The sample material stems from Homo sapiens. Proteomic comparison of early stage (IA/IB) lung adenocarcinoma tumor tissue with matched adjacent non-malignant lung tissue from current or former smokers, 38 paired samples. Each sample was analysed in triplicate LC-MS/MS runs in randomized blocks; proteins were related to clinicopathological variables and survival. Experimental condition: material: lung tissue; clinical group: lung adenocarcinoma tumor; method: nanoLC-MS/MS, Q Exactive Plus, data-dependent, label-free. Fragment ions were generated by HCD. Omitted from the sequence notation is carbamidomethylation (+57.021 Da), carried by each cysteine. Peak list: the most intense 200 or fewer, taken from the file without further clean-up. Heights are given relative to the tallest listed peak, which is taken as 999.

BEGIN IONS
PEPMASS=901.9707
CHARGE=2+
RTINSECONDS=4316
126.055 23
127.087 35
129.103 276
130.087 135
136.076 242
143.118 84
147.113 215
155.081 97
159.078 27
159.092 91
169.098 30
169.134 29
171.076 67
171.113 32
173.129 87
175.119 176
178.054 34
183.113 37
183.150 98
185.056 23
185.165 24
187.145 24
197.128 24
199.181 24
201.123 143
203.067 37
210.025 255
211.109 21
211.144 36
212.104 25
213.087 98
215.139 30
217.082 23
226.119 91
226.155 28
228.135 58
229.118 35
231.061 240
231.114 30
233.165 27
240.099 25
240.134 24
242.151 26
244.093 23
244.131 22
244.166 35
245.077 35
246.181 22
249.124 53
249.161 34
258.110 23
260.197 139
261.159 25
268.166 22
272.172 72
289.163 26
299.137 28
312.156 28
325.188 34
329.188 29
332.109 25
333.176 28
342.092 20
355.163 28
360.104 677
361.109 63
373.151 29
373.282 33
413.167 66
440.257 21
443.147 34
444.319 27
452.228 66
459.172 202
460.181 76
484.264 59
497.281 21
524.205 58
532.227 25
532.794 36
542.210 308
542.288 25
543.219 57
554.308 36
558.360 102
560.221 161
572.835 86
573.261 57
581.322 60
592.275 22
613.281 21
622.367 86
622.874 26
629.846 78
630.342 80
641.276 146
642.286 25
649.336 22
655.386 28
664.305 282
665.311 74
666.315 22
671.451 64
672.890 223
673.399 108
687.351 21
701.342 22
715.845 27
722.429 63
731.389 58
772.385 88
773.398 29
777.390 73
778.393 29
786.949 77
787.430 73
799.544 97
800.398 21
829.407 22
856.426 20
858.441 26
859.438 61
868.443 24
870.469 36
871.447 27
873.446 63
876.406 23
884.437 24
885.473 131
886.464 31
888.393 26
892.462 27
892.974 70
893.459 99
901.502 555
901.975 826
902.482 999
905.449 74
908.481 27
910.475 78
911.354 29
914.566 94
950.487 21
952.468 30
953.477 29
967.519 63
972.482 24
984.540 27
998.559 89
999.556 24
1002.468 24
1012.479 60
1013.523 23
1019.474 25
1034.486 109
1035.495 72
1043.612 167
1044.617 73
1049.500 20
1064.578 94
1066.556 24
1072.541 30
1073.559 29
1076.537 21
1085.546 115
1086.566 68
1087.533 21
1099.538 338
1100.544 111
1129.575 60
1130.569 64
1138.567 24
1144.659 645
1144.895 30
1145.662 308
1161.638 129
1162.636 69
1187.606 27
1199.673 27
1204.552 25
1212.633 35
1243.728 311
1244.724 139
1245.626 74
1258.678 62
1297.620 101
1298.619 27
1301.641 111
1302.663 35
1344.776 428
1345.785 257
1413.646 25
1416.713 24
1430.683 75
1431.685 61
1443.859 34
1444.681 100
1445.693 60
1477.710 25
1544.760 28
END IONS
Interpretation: DDEVTVTEDKINALIK (very strong, 99%)
Formula: C77H131N19O30
Protein: Large ribosomal subunit protein P1 (RPLP1, P05386)
Residues: 18-33
Explained peaks: y1 = 147.11, y2 = 260.20, y3 = 373.28, y4 = 444.32, y5 = 558.36, y6 = 671.45, y7 = 799.54, y8 = 914.57, y9 = 1043.61, y10 = 1144.66, y10^2 = 572.84, y11 = 1243.73, y11^2 = 622.37, y12 = 1344.78, y12^2 = 672.89, y13 = 1443.86, y13^2 = 722.43, y14^2 = 786.95, b2 = 231.06, b3 = 360.10, b4 = 459.17, b5 = 560.22, b13 = 1430.68, b13^2 = 715.85, b14^2 = 772.39, y1-18 = 129.10, y1-17 = 130.09, b3-18 = 342.09, b5-18 = 542.21, b6-18 = 641.28, b13-17 = 1413.65, a2 = 203.07, a3 = 332.11, a5 = 532.23, precursor-18^2 = 892.97, precursor-17^2 = 893.46, precursor^2 = 901.98, int(VT-28) = 173.13, int(VT-18) = 183.11, int(VT) = 201.12, int(EV-18) = 211.11, int(DE-28) = 217.08, int(IN) = 228.14, int(EV) = 229.12, int(DK) = 244.13, int(DE) = 245.08, b3 iso1 = 361.11, y11^2 iso1 = 622.87, precursor^2 iso1 = 902.48, y9 iso1 = 1044.62, y10 iso1 = 1145.66, y11 iso1 = 1244.72, y12 iso1 = 1345.79, b13 iso1 = 1431.69